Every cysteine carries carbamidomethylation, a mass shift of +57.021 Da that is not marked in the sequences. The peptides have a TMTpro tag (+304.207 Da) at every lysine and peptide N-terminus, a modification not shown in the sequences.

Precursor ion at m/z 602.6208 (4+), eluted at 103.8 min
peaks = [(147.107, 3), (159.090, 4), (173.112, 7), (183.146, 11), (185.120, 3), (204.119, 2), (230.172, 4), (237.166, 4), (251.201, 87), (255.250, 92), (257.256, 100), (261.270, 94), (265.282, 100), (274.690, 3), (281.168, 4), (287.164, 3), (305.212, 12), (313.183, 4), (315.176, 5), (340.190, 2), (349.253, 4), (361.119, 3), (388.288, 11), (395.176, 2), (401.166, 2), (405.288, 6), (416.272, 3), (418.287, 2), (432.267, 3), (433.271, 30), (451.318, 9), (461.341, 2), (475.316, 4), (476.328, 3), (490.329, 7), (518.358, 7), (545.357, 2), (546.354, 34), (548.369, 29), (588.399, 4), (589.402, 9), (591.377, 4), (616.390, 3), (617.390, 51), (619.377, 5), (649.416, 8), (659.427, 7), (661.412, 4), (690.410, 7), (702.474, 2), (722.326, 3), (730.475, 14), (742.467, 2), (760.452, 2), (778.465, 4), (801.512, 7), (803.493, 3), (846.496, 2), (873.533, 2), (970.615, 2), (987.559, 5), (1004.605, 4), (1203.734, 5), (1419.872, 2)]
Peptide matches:
* QLALAEGKPIETPK (firm)
PTMs: only the fixed ones | Chemical formula: C91[13C]21H190N20[15N]6O30 | Precursor error: -5.3 ppm | Cleavages seen: 10 of 13 | Protein's organism: Cricetulus griseus
Ions assigned:
  274.690 y2 2+
  305.212 tag ion
  433.271 b1
  451.318 y1
  518.358 a2
  546.354 b2
  548.369 y2
  589.402 a3
  617.390 b3
  649.416 y3
  690.410 internal AEGK
  730.475 b4
  760.452 y4-H2O
  778.465 y4
  801.512 b5
  873.533 y5-H2O
  1419.872 b8

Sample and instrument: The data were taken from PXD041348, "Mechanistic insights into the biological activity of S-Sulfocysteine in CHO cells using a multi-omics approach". Sample origin: Cricetulus griseus. Conditions of this sample: run type: fraction series; strain: CHO-K1 GS; material: cells; extract: tryptic peptides, high pH reversed-phase fraction; fraction: fraction 3. Proteolysis: trypsin. The data come from timsTOF Pro.